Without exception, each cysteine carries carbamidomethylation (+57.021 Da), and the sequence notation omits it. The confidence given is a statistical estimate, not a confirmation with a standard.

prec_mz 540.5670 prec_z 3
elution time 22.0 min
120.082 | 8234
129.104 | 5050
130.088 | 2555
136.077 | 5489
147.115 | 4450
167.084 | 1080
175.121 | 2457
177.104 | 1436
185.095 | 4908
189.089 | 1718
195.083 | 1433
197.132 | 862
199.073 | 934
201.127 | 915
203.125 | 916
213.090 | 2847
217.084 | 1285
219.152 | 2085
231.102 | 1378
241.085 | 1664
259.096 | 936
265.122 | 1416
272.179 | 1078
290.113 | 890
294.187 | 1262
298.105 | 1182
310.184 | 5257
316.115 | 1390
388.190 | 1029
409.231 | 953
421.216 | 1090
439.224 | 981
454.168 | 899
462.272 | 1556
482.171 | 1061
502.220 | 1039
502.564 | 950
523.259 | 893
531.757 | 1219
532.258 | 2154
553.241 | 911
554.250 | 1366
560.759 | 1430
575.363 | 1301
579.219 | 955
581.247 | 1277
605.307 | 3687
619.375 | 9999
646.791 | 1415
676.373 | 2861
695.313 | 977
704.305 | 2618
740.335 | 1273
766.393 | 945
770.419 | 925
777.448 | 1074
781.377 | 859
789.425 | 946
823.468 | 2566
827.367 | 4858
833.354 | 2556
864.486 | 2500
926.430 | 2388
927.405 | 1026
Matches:
* DPDGDGHVSWDEYK, probability 0.99
Modified residues: none
Formula: C70H94N18O27
Calculated monoisotopic mass: 1618.6536 Da
Explained intensity: 40%
Cleavages seen: 12 of 13
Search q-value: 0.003
Protein match: 45 kDa calcium-binding protein (SDF4, Q9BRK5)
Observed mass: 1618.679 Da
Annotation:
129.104  y1-H2O
130.088  y1-NH3
136.077  imm. Y
147.115  y1
185.095  a2
213.090  b2
310.184  y2
421.216  y3-H2O
439.224  y3
502.220  y13+++
532.258  y8++
554.250  y4
560.759  y9++
579.219  PDGDGH internal
646.791  y11++
704.305  y12++
740.335  y5
827.367  y6
926.430  y7

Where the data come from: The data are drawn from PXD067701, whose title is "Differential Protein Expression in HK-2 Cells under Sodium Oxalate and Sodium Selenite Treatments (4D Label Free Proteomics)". The biological material was derived from Homo sapiens. Urea lysis, FASP trypsin digestion; nanoLC (EASY nLC 1200, 30 cm C18, 150 min gradient) on Q Exactive HF-X, data-dependent acquisition, HCD top 60. Recorded for this sample: strain: HK-2; material: cells. Digestion: trypsin. Method used for fragmentation: HCD.